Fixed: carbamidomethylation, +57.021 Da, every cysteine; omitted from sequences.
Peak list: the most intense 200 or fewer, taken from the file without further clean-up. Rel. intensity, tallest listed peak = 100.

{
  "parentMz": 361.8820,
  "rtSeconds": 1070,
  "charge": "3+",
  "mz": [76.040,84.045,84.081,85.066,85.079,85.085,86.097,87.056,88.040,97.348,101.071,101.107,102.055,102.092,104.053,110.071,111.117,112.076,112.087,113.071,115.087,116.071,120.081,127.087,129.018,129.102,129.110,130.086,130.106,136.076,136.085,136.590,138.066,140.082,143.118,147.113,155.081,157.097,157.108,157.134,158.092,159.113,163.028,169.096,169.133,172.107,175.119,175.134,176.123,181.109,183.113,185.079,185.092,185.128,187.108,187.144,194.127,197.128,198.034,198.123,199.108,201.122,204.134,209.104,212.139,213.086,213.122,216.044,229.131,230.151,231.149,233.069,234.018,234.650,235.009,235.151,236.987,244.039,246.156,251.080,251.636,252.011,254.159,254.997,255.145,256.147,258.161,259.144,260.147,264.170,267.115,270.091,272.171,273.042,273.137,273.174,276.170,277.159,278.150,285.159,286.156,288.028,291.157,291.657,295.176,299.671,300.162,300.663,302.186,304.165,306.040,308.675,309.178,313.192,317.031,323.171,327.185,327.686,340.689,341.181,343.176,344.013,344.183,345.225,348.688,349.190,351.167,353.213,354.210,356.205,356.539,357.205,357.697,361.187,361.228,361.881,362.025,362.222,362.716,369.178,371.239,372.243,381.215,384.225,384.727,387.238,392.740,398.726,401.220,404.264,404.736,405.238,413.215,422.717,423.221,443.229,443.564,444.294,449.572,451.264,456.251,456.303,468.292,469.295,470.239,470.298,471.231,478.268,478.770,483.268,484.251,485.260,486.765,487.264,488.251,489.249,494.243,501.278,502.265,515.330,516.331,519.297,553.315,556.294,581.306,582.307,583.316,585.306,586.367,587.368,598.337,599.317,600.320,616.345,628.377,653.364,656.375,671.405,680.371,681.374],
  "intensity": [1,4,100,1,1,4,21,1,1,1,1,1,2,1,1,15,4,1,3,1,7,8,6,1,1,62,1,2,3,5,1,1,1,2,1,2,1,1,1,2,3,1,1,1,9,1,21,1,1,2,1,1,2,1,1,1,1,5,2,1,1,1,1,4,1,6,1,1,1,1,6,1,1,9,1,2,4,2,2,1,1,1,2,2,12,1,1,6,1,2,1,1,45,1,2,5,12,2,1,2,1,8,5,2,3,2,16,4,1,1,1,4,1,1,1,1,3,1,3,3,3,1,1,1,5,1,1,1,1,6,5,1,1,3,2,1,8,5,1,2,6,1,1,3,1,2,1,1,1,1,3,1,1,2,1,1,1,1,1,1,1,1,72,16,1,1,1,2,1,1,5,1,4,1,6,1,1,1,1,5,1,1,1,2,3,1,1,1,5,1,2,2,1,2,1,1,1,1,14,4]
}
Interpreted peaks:
* 175.119 = y1 +R
* 272.171 = y2 +P
* 136.590 = y2²⁺
* 371.239 = y3 +V
* 468.292 = y4 +P
* 234.650 = y4²⁺
* 583.316 = y5 +D
* 680.371 = y6 +P
* 340.689 = y6²⁺
* 404.736 = y7²⁺ +K
* 478.268 = y8²⁺ +F
* 276.170 = b2 +KF
* 404.264 = b3 +K
* 616.345 = b5 +PD
* 308.675 = b5²⁺
* 157.108 = y1-H2O
* 158.092 = y1-NH3
* 254.159 = y2-H2O
* 255.145 = y2-NH3
* 354.210 = y3-NH3
* 451.264 = y4-NH3
* 258.161 = b2-H2O
* 259.144 = b2-NH3
* 387.238 = b3-NH3
* 598.337 = b5-H2O
* 599.317 = b5-NH3
* 299.671 = b5-H2O²⁺
* 300.162 = b5-NH3²⁺
* 348.688 = b6-NH3²⁺
* 101.107 = a1
* 356.205 = parent-NH3³⁺
* 361.881 = parent³⁺
* 169.133 = internal PV-CO
* 185.092 = internal PD-CO
* 197.128 = internal PV
* 213.086 = internal PD
* 341.181 = internal KPD
* 488.251 = internal FKPD
* 84.081 = imm K-NH3
* 88.040 = imm D
* 112.087 = imm R-NH3
* 120.081 = imm F
* 85.085 = imm K-NH3 M+1
* 176.123 = y1 M+1
* 235.151 = y4²⁺ M+1
* 256.147 = y2-NH3 M+1
* 260.147 = b2-NH3 M+1
* 273.174 = y2 M+1
* 300.663 = b5-NH3²⁺ M+1
* 309.178 = b5²⁺ M+1
* 349.190 = b6-NH3²⁺ M+1
* 356.539 = parent-NH3³⁺ M+1
* 372.243 = y3 M+1
* 405.238 = y7²⁺ M+1
* 469.295 = y4 M+1
* 470.298 = y4 M+2
* 478.770 = y8²⁺ M+1
* 489.249 = internal FKPD M+1
* 600.320 = b5-NH3 M+1
* 681.374 = y6 M+1
Best hit: KFKPDPVPR
P(correct): 0.99
Mods: none
Elemental formula: C51H82N14O12
Precursor error: +0.5 ppm
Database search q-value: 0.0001
Neutral mass: 1082.624 Da
Order not fixed by the main ion series: none

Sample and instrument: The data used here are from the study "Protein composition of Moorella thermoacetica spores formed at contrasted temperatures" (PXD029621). This sample is of Moorella thermoacetica ATCC 39073 origin. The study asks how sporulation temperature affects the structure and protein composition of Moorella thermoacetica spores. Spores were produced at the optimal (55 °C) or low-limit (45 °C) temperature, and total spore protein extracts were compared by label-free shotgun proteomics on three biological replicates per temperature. Spores lysed by bead beating, proteins given a short SDS-PAGE migration and in-gel trypsin digestion; nanoLC C18 75-min gradient on a Q Exactive Plus, data-dependent HCD, label-free spectral counting. Sample details: strain: ATCC 39073; material: spores; treatment: sporulation at 55 °C; medium: meat liver agar; extract: total spore protein extract. The proteins had been digested by trypsin. Mass spectrometer Exactive Plus, fragmentation HCD.